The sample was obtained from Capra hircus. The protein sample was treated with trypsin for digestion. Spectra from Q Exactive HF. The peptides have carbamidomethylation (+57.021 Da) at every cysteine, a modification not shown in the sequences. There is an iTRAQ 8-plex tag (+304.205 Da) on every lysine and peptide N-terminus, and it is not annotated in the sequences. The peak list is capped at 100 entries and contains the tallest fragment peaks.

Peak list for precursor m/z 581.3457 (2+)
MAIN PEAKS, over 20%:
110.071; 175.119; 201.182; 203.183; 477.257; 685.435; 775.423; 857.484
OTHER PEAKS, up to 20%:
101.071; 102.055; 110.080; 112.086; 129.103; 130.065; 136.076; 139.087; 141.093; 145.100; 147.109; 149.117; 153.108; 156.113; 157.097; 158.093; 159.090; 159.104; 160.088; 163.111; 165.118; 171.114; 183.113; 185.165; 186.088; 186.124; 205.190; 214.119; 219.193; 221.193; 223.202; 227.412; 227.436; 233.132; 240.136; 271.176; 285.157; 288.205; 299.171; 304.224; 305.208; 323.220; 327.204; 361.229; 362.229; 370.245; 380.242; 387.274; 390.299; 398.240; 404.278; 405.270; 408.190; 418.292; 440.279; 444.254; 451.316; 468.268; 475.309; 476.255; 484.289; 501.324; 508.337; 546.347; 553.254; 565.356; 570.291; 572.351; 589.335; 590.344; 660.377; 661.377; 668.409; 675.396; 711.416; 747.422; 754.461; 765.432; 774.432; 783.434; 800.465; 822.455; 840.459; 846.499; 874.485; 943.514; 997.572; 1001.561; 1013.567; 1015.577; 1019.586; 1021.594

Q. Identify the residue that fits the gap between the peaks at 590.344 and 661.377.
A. The difference is 71.033, which corresponds to alanine (A), residue mass 71.037.

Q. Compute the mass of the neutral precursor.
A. 1160.677 Da, from (m/z − 1.00728) × 2.

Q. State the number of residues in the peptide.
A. 8 amino acid residues.

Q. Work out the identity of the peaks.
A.
112.09: Imm-R-NH3
158.09: y1-NH3+
175.12: y1+
186.09: int. AN
186.12: int. NV-CO
214.12: int. NV
271.18: y2-NH3+
285.16: int. ANV
288.21: y2+
299.17: int. LAN
327.20: int. NVI
362.23: b1+
370.25: y3-NH3+
387.27: y3+
398.24: int. LANV
477.26: b2+
484.29: y4-NH3+
501.32: y4+
572.35: y5+
590.34: b3+
661.38: b4+
668.41: y6-NH3+
685.44: y6+
775.42: b5+
783.43: y7-NH3+
800.47: y7+
846.50: a6+
857.48: b6-NH3+
874.49: b6+

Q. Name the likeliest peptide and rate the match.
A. GN[+0.9840]LANVIR (prob. 99%)

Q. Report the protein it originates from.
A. ADP/ATP translocase (A0A8C2PF52), residues 137 to 144 (other genes whose proteins hold it: 11).

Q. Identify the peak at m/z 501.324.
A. At m/z 501.324 the ion is y4+, which denotes the last 4 residues (NVIR), charge 1+.

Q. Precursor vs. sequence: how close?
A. The expected m/z is 581.3483, making the error -4.5 ppm.

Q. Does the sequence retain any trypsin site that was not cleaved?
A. Missed cleavages: none.